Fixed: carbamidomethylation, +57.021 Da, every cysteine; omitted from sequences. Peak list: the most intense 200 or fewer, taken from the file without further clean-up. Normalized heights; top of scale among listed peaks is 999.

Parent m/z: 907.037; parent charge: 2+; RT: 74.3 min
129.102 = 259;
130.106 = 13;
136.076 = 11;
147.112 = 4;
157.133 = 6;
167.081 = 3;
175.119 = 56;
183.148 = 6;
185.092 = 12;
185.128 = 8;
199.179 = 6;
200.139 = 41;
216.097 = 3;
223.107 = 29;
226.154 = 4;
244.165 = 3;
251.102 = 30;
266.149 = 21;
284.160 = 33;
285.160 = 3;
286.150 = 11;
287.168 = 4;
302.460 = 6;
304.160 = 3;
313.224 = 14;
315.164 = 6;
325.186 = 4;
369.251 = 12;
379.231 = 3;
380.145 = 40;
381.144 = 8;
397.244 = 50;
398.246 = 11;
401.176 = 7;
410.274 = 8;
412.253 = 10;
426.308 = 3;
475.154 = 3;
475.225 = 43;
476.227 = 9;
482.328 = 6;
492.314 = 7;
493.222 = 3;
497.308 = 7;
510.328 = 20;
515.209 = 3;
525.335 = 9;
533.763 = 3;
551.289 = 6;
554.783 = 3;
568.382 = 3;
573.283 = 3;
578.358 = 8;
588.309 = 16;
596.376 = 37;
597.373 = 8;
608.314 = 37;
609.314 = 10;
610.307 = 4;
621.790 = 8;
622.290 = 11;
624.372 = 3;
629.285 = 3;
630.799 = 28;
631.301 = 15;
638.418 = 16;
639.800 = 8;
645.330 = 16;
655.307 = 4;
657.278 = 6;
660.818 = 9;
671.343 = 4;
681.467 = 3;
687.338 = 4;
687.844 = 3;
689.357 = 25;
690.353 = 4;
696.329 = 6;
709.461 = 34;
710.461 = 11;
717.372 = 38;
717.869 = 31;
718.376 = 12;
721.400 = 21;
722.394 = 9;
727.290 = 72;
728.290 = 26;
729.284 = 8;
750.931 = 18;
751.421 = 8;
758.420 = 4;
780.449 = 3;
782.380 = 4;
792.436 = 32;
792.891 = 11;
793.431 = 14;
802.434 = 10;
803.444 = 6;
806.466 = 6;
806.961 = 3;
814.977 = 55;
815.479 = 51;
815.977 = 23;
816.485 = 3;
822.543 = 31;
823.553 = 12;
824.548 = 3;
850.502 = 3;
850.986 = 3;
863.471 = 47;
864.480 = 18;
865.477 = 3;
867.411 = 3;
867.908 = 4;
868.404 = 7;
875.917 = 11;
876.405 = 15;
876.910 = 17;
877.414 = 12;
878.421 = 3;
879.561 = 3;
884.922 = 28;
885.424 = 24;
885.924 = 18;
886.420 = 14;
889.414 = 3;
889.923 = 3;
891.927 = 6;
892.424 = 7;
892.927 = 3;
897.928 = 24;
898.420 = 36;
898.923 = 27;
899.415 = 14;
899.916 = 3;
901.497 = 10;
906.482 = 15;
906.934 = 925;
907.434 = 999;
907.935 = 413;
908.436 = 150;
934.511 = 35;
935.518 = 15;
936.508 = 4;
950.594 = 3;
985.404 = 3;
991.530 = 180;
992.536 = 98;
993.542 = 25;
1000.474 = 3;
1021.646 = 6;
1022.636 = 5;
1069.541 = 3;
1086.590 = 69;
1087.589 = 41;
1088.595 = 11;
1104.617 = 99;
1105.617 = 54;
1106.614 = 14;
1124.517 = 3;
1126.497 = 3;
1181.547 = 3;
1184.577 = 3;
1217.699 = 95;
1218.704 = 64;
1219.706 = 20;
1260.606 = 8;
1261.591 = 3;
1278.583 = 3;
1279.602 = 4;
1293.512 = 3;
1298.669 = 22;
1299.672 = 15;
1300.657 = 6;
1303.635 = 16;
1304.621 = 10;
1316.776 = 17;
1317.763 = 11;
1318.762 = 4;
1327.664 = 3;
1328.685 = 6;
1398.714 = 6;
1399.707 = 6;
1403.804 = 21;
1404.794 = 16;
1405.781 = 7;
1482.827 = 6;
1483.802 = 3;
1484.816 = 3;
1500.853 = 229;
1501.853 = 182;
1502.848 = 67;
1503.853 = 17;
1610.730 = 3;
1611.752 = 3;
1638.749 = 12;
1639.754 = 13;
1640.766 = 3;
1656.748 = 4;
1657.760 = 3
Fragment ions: 175.119 (y1 +R), 551.289 (y5), 608.314 (y6 +G), 721.400 (y7 +I), 792.436 (y8 +A), 863.471 (y9 +A), 934.511 (y10 +A), 991.530 (y11 +G), 1104.617 (y12 +I), 1217.699 (y13 +L), 1316.776 (y14 +V), 1403.804 (y15 +S), 1500.853 (y16 +P), 750.931 (y16++), 814.977 (y17++ +K), 850.502 (y18++ +A), 185.128 (b2 +LA), 313.224 (b3 +K), 410.274 (b4 +P), 497.308 (b5 +S), 596.376 (b6 +V), 709.461 (b7 +L), 822.543 (b8 +I), 879.561 (b9 +G), 950.594 (b10 +A), 1021.646 (b11 +A), 806.466 (y17-NH3++), 157.133 (a2), 568.382 (a6), 681.467 (a7), 167.081 (internal PS-H2O), 185.092 (internal PS), 200.139 (internal AK), 226.154 (internal KP), 266.149 (internal PSV-H2O), 284.160 (internal PSV), 397.244 (internal PSVL), 412.253 (internal KPSV), 510.328 (internal PSVLI), 398.246 (internal PSVL isotope), 609.314 (y6 isotope), 710.461 (b7 isotope), 806.961 (y17-NH3++ isotope), 815.479 (y17++ isotope), 815.977 (y17++ 2nd isotope), 816.485 (y17++ 3rd isotope), 823.553 (b8 isotope), 864.480 (y9 isotope), 865.477 (y9 2nd isotope), 935.518 (y10 isotope), 992.536 (y11 isotope), 993.542 (y11 2nd isotope), 1105.617 (y12 isotope), 1106.614 (y12 2nd isotope), 1218.704 (y13 isotope), 1219.706 (y13 2nd isotope), 1501.853 (y16 isotope), 1502.848 (y16 2nd isotope), 1503.853 (y16 3rd isotope)
Suggested sequence: LAKPSVLIGAAAIGGAFTR
Posterior probability: 0.99
Modifications: none; Molecular formula: C83H141N23O22; Calculated mass: 1812.0622 Da; Intensity explained: 33%; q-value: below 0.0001; Order taken from the database: G15-T18

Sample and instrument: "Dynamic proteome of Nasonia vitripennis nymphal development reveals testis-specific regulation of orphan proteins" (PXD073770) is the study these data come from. Sample source (organism): Nasonia vitripennis. Cleavage enzyme: trypsin. Spectrometer: Q Exactive HF.